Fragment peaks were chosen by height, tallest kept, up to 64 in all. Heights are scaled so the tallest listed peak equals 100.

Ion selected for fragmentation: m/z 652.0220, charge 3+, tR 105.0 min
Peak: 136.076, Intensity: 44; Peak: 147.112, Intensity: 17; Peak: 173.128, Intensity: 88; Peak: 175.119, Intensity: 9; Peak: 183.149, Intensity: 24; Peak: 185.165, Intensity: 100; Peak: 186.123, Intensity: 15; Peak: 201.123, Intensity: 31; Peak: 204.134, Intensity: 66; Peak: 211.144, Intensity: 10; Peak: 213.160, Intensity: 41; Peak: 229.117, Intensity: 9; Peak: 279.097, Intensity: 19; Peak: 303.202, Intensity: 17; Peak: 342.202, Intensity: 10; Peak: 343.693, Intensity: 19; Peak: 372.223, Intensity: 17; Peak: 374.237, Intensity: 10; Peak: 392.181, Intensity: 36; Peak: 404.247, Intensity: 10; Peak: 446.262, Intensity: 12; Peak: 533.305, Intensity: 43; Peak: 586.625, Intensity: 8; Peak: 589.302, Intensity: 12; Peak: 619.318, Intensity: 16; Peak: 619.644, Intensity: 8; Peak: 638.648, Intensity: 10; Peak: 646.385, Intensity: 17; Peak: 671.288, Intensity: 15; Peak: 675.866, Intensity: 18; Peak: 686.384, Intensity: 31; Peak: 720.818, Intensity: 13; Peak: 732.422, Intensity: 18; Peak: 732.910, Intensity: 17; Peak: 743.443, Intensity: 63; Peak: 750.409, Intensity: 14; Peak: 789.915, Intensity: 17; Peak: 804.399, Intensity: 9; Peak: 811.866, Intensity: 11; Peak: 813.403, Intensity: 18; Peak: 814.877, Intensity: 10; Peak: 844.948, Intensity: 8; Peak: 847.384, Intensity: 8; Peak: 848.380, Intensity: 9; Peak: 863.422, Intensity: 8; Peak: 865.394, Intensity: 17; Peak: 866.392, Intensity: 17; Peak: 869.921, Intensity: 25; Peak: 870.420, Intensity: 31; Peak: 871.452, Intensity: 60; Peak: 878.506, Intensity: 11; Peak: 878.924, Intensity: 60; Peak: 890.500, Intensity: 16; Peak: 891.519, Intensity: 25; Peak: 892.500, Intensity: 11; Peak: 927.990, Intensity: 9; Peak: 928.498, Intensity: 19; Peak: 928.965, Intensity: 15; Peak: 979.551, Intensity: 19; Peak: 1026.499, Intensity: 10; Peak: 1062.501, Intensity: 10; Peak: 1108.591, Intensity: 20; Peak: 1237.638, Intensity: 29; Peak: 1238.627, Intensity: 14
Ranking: {"VLYDLLEETKVNYAVGK": "confident"}
PTMs: none; Calculated monoisotopic mass: 1953.0459 Da; Precursor mass error: -0.9 ppm; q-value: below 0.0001; Protein match: Glycosyltransferase (BATR1942_14760, A0ABM5M178); Organism: Bacillus atrophaeus; Precursor neutral mass: 1953.044 Da; Order not shown by the fragments: D4-L5, V11-Y13
Explained peaks: {"immonium Y": 136.076, "y1": 147.112, "a2": 185.165, "y2-H2O": 186.123, "y2": 204.134, "b2": 213.160, "y3": 303.202, "int. DLL": 342.202, "y4": 374.237, "int. LYD": 392.181, "y11(2+)": 619.318, "y12(2+)": 675.866, "y7": 750.409, "y14(2+)": 789.915, "y15(2+)": 871.452, "y8": 878.506, "y16(2+)": 927.990, "y9": 979.551, "y10": 1108.591, "y11": 1237.638}
Probably co-isolated: EKLTDDYPVFPISAVTR, charge 3, m/z 651.01; its peaks: y1 175.119, y5 533.305, y6 646.385, y7 743.443, b7 865.394

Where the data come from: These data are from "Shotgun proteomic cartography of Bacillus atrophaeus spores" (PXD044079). The material is from Bacillus atrophaeus ATCC 9372. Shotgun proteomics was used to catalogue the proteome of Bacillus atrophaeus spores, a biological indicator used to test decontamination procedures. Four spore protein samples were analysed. Sample conditions: strain: ATCC 9372; material: spores; extract: SDS-PAGE single band, trypsin digest. The proteins had been digested by trypsin. Recorded on Q Exactive HF.